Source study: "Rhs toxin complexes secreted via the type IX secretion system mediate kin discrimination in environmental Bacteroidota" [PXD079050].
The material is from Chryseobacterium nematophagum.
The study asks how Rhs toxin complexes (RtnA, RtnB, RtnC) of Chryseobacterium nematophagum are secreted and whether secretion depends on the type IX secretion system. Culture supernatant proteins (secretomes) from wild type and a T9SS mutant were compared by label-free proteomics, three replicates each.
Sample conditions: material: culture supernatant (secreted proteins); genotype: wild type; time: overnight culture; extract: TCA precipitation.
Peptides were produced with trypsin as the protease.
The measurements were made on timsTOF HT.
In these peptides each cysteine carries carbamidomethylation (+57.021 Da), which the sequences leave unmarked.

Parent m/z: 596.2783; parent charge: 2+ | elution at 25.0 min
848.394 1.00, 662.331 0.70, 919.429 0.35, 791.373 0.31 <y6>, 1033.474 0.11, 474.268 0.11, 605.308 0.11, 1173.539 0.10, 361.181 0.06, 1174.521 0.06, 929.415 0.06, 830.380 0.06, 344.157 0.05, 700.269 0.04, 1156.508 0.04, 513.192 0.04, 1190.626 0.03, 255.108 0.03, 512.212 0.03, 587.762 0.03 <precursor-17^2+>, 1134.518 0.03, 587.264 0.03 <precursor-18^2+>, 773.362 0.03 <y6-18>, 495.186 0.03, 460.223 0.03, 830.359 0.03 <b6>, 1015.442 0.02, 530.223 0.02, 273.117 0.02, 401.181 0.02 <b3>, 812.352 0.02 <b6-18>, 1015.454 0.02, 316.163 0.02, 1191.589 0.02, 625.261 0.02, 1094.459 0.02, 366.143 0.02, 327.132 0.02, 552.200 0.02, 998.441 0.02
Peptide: (+42.01)-MNLHEYQSK
Reliability: 70%
Also possible: (+42.01)-MNLEHYQSK 15%; something unlisted 15%
These differ by one swap of neighbours.